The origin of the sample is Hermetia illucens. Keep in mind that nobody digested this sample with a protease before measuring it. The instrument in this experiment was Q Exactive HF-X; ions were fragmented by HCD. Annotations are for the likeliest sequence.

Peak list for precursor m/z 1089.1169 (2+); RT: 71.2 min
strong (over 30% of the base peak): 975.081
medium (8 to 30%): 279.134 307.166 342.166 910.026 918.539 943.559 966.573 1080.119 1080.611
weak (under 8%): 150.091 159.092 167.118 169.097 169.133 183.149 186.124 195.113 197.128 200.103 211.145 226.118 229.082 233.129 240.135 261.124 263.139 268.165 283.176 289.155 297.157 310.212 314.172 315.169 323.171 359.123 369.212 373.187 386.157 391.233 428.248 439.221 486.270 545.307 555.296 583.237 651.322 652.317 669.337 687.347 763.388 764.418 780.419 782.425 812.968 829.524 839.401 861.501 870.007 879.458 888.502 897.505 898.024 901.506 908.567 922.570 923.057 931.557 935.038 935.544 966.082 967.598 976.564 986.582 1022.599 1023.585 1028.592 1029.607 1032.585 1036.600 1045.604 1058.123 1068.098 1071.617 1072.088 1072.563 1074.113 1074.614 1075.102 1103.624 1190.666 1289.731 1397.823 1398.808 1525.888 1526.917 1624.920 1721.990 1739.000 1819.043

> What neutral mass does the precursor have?
By the relation M = (m/z − 1.00728) × 2, M is 2176.219 Da.

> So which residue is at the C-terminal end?
It is serine (S).

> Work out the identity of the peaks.
y(5): 652.317
y(6): 780.419
y(9): 1103.624
y(10): 1190.666
y(11): 1289.731
y(15): 1739.000
y(15)^2: 870.007
y(16)^2: 918.539
y(17)^2: 975.081
y(18)^2: 1032.585
b(2): 229.082
b(3): 342.166
b(4): 439.221
b(8): 888.502
b(10): 1074.614
b(13): 1397.823
b(14): 1525.888
b(17)^2: 943.559
b(18)^2: 1036.600
y(6)-NH3: 763.388
y(13)-H2O: 1526.917
y(14)-NH3: 1624.920
y(14)-NH3^2: 812.968
y(15)-NH3: 1721.990
y(15)-NH3^2: 861.501
y(16)-NH3: 1819.043
y(16)-NH3^2: 910.026
y(17)-H2O^2: 966.082
y(17)-NH3^2: 966.573
y(18)-H2O^2: 1023.585
b(17)-NH3^2: 935.038
a(3): 314.172
precursor-H2O^2: 1080.119
precursor-NH3^2: 1080.611
PP-CO internal: 167.118
PV-CO internal: 169.133
LP-CO internal: 183.149
PP internal: 195.113
PV internal: 197.128
LP internal: 211.145
PPPV internal: 391.233
imm(W): 159.092
b(17)-NH3^2+i: 935.544

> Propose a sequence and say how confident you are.
[+42.0106]-ADLPPPVRVSPLIKFGRWS
Confidence: 0.99
Close rivals: none